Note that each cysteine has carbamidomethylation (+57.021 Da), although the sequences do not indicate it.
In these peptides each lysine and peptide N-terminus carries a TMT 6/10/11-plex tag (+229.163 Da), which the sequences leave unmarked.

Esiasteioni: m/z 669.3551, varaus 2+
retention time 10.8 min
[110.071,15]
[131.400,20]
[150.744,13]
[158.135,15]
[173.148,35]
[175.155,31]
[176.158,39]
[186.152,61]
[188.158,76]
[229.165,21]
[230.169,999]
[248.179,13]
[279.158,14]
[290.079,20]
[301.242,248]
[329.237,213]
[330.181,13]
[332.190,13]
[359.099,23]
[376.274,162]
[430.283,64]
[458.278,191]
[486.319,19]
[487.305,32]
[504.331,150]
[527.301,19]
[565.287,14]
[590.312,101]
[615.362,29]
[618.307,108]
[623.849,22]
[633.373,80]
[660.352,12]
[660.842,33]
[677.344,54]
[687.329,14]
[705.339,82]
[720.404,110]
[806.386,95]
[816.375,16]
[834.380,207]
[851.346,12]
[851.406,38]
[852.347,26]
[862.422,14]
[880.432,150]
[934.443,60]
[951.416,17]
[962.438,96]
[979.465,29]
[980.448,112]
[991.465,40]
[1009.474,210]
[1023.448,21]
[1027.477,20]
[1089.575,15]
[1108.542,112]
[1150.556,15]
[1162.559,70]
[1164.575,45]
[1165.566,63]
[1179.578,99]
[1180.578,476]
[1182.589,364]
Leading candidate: VECSEQK
Probability: 0.99
Mods: only the fixed ones
Calculated mass: 1336.7062 Da
Cleavages seen: 6 of 6
Peak assignments: 230.17 cleaved tag; 290.08 internal EC; 301.24 a1; 329.24 b1; 376.27 y1; 430.28 a2; 458.28 b2; 486.32 y2-H2O; 487.31 y2-NH3; 504.33 y2; 590.31 a3; 615.36 y3-H2O; 618.31 b3; 633.37 y3; 660.35 precursor-H2O++; 660.84 precursor-NH3++; 677.34 a4; 687.33 b4-H2O; 705.34 b4; 720.40 y4; 806.39 a5; 816.38 b5-H2O; 834.38 b5; 862.42 y5-H2O; 880.43 y5; 934.44 a6; 962.44 b6; 991.47 y6-H2O; 1009.47 y6

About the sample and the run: Enzyme: trypsin. Ions fragmented via HCD.